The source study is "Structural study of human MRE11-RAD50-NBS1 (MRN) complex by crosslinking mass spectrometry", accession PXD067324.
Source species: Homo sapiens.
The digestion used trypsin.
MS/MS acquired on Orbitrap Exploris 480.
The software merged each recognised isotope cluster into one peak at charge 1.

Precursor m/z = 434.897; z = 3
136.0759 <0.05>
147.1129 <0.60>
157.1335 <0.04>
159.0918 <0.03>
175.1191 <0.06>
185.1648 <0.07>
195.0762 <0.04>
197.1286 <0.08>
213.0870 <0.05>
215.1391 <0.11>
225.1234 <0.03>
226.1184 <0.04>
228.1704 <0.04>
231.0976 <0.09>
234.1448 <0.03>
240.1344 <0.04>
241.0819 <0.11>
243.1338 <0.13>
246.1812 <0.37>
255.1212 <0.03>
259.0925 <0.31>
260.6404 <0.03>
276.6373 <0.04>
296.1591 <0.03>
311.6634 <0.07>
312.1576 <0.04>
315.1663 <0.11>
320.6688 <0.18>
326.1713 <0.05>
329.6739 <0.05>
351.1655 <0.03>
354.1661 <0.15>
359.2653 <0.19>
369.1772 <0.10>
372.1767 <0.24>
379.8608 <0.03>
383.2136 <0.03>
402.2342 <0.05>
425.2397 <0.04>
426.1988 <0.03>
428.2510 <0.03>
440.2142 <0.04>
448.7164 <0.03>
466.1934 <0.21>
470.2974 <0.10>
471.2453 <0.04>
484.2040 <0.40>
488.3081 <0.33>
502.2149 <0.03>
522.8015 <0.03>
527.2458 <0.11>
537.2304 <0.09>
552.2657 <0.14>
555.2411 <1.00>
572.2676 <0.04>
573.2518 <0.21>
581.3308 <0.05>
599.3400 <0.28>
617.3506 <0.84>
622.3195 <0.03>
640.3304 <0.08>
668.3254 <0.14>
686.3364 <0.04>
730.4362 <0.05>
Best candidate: EEKDAIEELVK
Estimated confidence: confident
Lower-ranked matches: none
PTMs: none
Calculated monoisotopic mass: 1301.6715 Da
Bonds covered: 8 of 10
Residues whose order the peaks leave open: K3-D4
Assignments: 147.1129 y1, 246.1812 y2, 359.2653 y3, 488.3081 y4, 617.3506 y5, 730.4362 y6, 522.8015 y9(2+), 259.0925 b2, 502.2149 b4, 573.2518 b5, 686.3364 b6, 228.1704 y2-18, 470.2974 y4-18, 599.3400 y5-18, 241.0819 b2-18, 369.1772 b3-18, 484.2040 b4-18, 555.2411 b5-18, 668.3254 b6-18, 231.0976 a2, 215.1391 IE-28 internal, 225.1234 IE-18 internal, 243.1338 IE internal, 315.1663 KDA internal, 354.1661 IEE-18 internal, 372.1767 IEE internal, 428.2510 KDAI internal, 471.2453 EELV internal